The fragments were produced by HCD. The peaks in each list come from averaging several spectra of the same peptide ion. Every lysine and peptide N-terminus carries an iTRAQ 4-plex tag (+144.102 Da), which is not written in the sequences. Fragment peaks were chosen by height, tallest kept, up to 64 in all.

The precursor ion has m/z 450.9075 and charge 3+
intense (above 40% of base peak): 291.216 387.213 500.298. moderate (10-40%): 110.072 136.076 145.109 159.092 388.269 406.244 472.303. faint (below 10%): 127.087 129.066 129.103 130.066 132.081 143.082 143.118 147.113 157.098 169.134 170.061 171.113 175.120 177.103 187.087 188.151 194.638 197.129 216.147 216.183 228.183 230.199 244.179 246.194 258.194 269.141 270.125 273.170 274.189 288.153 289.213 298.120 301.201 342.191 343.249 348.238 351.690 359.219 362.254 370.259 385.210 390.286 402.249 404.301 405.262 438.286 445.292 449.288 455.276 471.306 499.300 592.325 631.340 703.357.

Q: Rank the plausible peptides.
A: AGNLMQWDK (prob. 99%)

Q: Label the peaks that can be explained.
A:
291.216 → y1
406.244 → y2
592.325 → y3
216.147 → b1
273.170 → b2
387.213 → b3
500.298 → b4
631.340 → b5
274.189 → y1-NH3
288.153 → y3-NH3(2+)
703.357 → y4-NH3
351.690 → y4-H2O(2+)
188.151 → a1
359.219 → a3
472.303 → a4
159.092 → immonium W
145.109 → whole tag

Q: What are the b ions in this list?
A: b1, b2, b3, b4 and b5.

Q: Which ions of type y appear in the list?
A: y1, y2 and y3.